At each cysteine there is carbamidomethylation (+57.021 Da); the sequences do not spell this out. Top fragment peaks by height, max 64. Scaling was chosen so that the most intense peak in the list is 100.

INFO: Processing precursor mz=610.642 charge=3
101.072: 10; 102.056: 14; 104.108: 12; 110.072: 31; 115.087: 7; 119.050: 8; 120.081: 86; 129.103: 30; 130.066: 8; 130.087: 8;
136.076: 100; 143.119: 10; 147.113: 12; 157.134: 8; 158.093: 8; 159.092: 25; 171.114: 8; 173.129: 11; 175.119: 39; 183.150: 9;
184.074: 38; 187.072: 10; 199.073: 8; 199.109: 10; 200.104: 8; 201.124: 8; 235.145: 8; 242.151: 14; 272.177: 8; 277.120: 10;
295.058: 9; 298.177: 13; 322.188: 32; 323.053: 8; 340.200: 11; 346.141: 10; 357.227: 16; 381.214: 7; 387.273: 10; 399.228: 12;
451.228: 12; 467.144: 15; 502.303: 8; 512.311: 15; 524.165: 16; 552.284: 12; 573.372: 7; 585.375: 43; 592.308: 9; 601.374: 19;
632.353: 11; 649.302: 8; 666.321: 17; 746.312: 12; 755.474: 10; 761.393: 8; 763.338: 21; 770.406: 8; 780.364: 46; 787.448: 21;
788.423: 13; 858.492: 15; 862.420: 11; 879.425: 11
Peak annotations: 102.056 imm E, 120.081 imm F, 136.076 imm Y, 158.093 y1-NH3, 171.114 a2, 173.129 internal SL-CO, 175.119 y1, 199.109 b2, 201.124 internal SL, 277.120 internal FE, 298.177 internal PSL, 322.188 y2, 381.214 b4-H2O, 399.228 b4, 451.228 y3, 512.311 b5, 552.284 y4, 649.302 y5-NH3, 666.321 y5, 763.338 y6-NH3, 770.406 b7-H2O, 780.364 y6, 788.423 b7, 862.420 y7-NH3, 879.425 y7
ID: TPSLIFEYVNNTEFR
Match confidence: firm, 99%
Modifications: none
Calculated monoisotopic mass: 1828.8996 Da
Share of listed intensity explained: 50%
Precursor neutral mass: 1828.904 Da
Order taken from the database: T1-P2, S3-L4, F6-E7

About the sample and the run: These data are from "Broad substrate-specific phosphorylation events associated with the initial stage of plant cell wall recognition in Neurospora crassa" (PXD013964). Source species: Neurospora crassa. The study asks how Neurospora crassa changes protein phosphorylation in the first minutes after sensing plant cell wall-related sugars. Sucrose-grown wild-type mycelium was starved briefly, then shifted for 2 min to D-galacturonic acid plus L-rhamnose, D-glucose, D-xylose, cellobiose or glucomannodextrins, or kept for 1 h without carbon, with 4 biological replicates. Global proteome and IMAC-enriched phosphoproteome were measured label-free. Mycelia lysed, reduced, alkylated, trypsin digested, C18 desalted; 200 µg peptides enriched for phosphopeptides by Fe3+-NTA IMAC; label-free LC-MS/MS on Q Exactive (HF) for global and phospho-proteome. Recorded for this sample: strain: FGSC 2489; genotype: wild type; medium: Vogel's salts, pre-grown on 2% sucrose; treatment: D-xylose; dose: 2 mM; time: 2 minute. Digestion protease: trypsin.